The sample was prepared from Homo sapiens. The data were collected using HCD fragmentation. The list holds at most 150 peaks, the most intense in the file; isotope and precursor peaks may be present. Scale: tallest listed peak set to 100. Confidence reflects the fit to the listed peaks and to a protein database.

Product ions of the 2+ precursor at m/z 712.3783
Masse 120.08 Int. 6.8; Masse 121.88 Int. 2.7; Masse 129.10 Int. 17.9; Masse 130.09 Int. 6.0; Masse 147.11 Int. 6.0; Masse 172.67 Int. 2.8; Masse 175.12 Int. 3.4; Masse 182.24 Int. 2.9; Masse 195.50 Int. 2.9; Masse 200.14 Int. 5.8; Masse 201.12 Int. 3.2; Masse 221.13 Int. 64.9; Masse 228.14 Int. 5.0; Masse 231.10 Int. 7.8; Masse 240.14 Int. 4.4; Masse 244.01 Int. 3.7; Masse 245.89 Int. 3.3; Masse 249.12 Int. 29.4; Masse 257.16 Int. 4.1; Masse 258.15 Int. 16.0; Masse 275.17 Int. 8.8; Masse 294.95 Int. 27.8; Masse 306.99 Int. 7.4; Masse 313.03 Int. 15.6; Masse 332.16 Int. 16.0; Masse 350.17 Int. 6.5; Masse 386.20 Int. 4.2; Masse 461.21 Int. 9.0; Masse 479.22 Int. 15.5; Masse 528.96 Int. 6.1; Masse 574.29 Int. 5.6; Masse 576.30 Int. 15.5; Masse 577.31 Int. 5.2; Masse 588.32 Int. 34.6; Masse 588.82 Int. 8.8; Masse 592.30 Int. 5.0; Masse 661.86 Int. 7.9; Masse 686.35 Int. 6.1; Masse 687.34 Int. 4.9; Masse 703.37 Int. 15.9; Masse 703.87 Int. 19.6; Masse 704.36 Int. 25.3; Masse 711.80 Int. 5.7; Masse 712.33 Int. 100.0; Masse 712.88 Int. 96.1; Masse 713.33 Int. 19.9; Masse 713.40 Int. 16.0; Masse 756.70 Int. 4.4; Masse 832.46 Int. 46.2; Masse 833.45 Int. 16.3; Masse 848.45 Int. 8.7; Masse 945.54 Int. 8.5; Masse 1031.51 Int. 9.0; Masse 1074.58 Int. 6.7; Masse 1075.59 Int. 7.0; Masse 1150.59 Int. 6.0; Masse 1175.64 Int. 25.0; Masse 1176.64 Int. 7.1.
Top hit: TFTEIKQTAEQK
Probability: 99%
Elemental formula: C62H102N16O22; Explained intensity: 57%; Bond coverage: 9 of 11; Source protein: Complexin-4 (CPLX4, Q7Z7G2); Protein's organism: Homo sapiens; Observed mass: 1422.742 Da; Residues whose order the peaks leave open: T8-E10
Labelled peaks: [(120.08, "Imm-F"), (129.10, "y1-H2O"), (130.09, "y1-NH3"), (147.11, "y1"), (221.13, "a2"), (231.10, "int TE"), (249.12, "b2"), (257.16, "y2-H2O"), (258.15, "y2-NH3"), (275.17, "y2"), (332.16, "b3-H2O"), (350.17, "b3"), (386.20, "y3-H2O"), (461.21, "b4-H2O"), (479.22, "b4"), (574.29, "b5-H2O"), (576.30, "y5"), (577.31, "y5 13C"), (588.32, "y10++"), (588.82, "y10++ 13C"), (592.30, "b5"), (661.86, "y11++"), (686.35, "y6-H2O"), (687.34, "y6-NH3"), (703.37, "prec-H2O++"), (703.87, "prec-NH3++"), (704.36, "y6"), (832.46, "y7"), (848.45, "b7"), (945.54, "y8"), (1074.58, "y9"), (1075.59, "y9 13C"), (1175.64, "y10"), (1176.64, "y10 13C")]